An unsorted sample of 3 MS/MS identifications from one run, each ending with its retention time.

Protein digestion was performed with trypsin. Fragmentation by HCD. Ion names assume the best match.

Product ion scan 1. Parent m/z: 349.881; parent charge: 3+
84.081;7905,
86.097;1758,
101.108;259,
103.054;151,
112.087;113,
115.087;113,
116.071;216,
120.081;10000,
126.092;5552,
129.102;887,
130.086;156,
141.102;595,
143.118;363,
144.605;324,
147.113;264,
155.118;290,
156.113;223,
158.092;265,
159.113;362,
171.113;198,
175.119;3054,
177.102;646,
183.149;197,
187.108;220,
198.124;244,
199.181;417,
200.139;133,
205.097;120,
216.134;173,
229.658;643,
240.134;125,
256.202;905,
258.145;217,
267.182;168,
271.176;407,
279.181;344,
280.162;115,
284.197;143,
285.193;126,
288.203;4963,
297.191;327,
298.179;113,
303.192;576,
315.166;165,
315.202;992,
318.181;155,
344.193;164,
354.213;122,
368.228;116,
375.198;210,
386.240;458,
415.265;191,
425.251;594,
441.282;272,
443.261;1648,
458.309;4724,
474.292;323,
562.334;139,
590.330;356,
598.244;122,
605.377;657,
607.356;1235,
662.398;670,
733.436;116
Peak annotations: y1 +R (175.119); y2 +I (288.203); y2 2+ (144.605); y3 +K[Acetyl] (458.309); y3 2+ (229.658); y4 +F (605.377); y4 2+ (303.192); y5 +G (662.398); y6 +A (733.436); b2 +KS (216.134); b3 +V (315.202); b4 +A (386.240); b5 +G (443.261); b6 +F (590.330); y1-NH3 (158.092); y2-NH3 (271.176); y3-NH3 (441.282); b2-H2O (198.124); b3-H2O (297.191); b3-NH3 (298.179); b4-H2O (368.228); b5-H2O (425.251); a1 (101.108); a5 (415.265); a6 (562.334); SV-CO internal (159.113); VA internal (171.113); GF-CO internal (177.102); SV internal (187.108); GF internal (205.097); SVA-H2O internal (240.134); K[Acetyl]I-CO internal (256.202); SVA internal (258.145); K[Acetyl]I internal (284.197); SVAG internal (315.166); FK[Acetyl] internal (318.181); imm K-NH3 (84.081); imm L/I (86.097); imm R-NH3 (112.087); imm F (120.081); imm K(ac)-NH3 (126.092); imm K(ac) (143.118)
Sequence: KSVAGFK[Acetyl]IR
Assignment confidence: fairly confident, 90%
Other possibilities: nothing close
RT (min): 21.9

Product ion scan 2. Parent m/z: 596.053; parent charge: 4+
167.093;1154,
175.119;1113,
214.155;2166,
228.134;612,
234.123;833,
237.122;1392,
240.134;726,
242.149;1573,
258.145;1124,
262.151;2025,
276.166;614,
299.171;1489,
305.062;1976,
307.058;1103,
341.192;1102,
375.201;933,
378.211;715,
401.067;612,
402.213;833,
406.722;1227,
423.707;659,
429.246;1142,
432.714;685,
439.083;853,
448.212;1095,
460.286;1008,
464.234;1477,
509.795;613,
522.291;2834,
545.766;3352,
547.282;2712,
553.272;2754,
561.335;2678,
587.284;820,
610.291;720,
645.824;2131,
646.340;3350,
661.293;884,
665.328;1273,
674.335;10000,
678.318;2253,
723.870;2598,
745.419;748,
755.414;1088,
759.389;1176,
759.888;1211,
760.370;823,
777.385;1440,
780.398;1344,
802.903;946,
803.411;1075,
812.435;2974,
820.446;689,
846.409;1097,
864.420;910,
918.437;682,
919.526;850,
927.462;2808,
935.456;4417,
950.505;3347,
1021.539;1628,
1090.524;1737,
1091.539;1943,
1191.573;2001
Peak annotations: y1 +R (175.119); y2 +T (276.166); y4 +AL (460.286); y5 +T (561.335); y6 +H[Carbamidomethyl] (755.414); y6 2+ (378.211); y7 +G (812.435); y7 2+ (406.722); y8 +D (927.462); y8 2+ (464.234); y9 +Y (1090.524); y9 2+ (545.766); y10 +T (1191.573); y11 2+ +V (645.824); y12 2+ +G (674.335); y13 2+ +V (723.870); y14 2+ +A (759.389); y15 2+ +S (802.903); b6 (678.318); b7 +V (777.385); b8 +S (864.420); b8 2+ (432.714); b9 +A (935.456); b11 +VG (1091.539); b13 2+ +VT (646.340); y10-H2O 2+ (587.284); y12-H2O 2+ (665.328); b6-NH3 (661.293); b8-H2O (846.409); b8-H2O 2+ (423.707); b9-NH3 (918.437); AVG internal (228.134); VSA-H2O internal (240.134); VSA internal (258.145); y14 2+ iso1 (759.888); y15 2+ iso1 (803.411)
Sequence: KYSQGNVSAVGVTYDGH[Carbamidomethyl]TALTR
Assignment confidence: fairly confident, 90%
Other possibilities: nothing close
RT (min): 24.2

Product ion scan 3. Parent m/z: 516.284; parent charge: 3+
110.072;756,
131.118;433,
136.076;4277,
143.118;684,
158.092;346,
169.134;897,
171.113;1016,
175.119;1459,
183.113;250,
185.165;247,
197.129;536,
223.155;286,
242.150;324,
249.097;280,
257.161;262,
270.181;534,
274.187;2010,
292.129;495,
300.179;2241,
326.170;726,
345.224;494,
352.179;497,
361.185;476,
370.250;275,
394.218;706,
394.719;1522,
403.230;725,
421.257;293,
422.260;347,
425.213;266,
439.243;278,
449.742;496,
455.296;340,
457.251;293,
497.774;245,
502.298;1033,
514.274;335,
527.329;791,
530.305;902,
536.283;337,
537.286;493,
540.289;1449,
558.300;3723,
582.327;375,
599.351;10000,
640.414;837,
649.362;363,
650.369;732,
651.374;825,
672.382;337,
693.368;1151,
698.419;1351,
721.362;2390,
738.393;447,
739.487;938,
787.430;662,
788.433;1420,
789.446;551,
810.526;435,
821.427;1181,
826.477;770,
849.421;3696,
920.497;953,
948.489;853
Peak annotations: y1 +R (175.119); y2 +V (274.187); y3 +E (403.230); y4 +V (502.298); y5 +P (599.351); y5 2+ (300.179); y6 +V (698.419); y7 +Q (826.477); b5 (457.251); b6 +T (558.300); b7 +Y (721.362); b7 2+ (361.185); b8 +Q (849.421); b8 2+ (425.213); b9 +V (948.489); y1-NH3 (158.092); y2-NH3 (257.161); y5-NH3 (582.327); y9-NH3 2+ (537.286); b5-H2O (439.243); b6-H2O (540.289); b7-H2O 2+ (352.179); b10-H2O 2+ (514.274); a6 (530.305); a7 (693.368); a8 (821.427); a9 (920.497); VP-CO internal (169.134); VP internal (197.129); YQ internal (292.129); PVE internal (326.170); imm Y (136.076)
Sequence: RVGGSTYQVPVEVR
Assignment confidence: confident, 99%
Other possibilities: nothing close
RT (min): 23.4